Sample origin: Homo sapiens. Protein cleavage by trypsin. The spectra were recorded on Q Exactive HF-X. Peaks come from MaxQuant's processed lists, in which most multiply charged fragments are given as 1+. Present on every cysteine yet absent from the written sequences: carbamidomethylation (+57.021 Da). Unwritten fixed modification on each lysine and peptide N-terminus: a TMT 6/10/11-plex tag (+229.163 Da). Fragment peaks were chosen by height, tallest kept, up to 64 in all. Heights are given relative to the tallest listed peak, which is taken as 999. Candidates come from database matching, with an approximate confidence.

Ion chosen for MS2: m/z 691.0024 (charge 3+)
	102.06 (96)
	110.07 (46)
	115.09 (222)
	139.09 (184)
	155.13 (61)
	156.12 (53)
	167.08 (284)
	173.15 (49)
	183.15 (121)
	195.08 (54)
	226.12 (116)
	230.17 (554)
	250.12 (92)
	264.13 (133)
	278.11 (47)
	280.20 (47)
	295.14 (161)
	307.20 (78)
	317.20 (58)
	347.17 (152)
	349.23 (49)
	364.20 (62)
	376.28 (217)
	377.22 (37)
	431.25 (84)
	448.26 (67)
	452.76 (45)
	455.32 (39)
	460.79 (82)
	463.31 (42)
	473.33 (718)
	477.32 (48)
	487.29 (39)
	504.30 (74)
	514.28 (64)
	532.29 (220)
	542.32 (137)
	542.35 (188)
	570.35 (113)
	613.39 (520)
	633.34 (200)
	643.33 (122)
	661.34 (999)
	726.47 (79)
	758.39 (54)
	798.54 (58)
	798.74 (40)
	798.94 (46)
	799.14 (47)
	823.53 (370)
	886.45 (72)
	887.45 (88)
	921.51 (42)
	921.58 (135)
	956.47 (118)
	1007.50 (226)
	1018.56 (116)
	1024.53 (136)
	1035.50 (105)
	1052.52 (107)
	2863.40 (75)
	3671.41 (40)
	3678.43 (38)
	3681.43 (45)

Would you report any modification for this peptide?
Yes, the peptide bears phosphorylation on S7 and phosphorylation on S12.

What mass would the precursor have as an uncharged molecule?
Mass (neutral) 2069.985 Da, computed as (m/z − 1.00728) × 3.

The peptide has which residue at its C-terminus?
That is lysine (K).

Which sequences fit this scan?
SNTEPQS[Phospho]PPIAS[Phospho]PK 99%

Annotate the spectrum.
  102.06 imm(E)
  226.12 PQ internal
  230.17 intact tag
  307.20 y4-H3PO4^2
  317.20 b1
  376.28 y1
  431.25 b2
  455.32 y2-H2O
  460.79 y7-H3PO4^2
  473.33 y2
  504.30 a3
  514.28 b3-H2O
  532.29 b3
  542.35 y3-H3PO4
  613.39 y4-H3PO4
  633.34 a4
  643.33 b4-H2O
  661.34 b4
  726.47 y5-H3PO4
  758.39 b5
  823.53 y6-H3PO4
  886.45 b6
  921.51 y6
  1018.56 y7
  1052.52 b8-H3PO4

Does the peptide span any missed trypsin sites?
None present.

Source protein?
TATA element modulatory factor (TMF1, P82094), residues 66 to 79.

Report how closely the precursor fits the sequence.
The expected m/z is 691.0020, making the error +0.6 ppm.